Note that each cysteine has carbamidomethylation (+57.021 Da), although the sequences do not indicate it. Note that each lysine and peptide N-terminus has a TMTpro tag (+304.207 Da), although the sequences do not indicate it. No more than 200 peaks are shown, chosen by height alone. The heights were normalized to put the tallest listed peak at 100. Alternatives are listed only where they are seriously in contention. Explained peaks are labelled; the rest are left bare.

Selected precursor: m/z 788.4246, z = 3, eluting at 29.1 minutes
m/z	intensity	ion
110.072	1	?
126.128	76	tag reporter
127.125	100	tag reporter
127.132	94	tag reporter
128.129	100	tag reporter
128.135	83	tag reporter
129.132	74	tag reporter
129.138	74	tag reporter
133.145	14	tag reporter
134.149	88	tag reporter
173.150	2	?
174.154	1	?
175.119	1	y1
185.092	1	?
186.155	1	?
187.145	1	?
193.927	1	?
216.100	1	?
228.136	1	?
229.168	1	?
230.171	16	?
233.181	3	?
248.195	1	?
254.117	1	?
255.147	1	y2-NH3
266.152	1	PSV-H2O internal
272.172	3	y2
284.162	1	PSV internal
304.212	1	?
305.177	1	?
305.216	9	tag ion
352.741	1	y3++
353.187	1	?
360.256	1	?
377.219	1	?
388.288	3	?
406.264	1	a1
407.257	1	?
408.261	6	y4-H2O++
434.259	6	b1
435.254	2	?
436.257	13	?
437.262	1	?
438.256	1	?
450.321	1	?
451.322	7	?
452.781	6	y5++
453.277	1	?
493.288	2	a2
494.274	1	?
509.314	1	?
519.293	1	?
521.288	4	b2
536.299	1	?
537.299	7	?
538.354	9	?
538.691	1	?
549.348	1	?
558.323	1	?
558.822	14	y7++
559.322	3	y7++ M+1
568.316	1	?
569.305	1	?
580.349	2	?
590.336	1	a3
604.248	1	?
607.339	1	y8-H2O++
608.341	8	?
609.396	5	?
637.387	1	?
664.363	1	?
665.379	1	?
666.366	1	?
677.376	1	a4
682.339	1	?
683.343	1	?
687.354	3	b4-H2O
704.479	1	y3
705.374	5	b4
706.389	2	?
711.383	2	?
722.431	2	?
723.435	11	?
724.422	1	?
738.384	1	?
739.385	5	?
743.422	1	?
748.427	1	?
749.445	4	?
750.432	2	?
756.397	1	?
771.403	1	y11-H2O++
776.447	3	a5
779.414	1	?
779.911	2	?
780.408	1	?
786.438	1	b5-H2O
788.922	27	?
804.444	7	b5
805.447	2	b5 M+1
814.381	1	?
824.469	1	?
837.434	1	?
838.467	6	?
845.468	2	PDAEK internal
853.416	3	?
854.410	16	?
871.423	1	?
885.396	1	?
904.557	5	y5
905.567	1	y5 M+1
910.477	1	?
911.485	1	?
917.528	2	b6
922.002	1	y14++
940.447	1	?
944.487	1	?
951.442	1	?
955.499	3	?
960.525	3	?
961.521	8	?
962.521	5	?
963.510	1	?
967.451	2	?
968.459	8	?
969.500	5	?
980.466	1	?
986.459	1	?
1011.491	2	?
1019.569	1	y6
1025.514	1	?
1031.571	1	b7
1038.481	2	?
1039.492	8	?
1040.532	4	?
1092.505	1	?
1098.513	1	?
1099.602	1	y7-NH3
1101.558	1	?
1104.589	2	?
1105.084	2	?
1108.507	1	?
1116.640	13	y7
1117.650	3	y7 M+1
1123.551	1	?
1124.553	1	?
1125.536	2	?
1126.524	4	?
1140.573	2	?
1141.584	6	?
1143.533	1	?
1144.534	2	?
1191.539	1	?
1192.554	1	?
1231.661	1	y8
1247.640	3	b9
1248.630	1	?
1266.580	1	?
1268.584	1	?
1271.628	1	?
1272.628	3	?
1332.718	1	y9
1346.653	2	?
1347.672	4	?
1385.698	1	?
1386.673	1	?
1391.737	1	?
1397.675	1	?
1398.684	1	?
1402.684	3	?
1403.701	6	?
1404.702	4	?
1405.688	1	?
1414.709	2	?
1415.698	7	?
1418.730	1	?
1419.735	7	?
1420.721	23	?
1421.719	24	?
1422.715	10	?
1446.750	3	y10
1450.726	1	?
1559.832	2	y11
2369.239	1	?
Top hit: ESPSVLNTDPDAEKPR
ID confidence: highly likely
Chemical formula: C89[13C]14H169N23[15N]4O35
Matched intensity: 68%
Cleavages seen: 13 of 15
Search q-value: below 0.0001
Organism: Mus musculus
Neutral mass: 2362.252 Da
Order not shown by the fragments: P3-S4, A12-E13
Another precursor seems to contribute: MTAMDNASK (2+, m/z 788.92): y1 451.322, y2 538.354, b3 608.341, y4 723.435, b4 739.385, b5 854.410, y6 969.500, b7 1039.492, y7 1040.532, b8 1126.524, y8 1141.584

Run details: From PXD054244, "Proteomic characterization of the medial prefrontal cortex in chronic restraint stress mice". The sample originates from Mus musculus. Conditions of this sample: material: medial prefrontal cortex. Digested with trypsin. MS instrument: Orbitrap Fusion Lumos.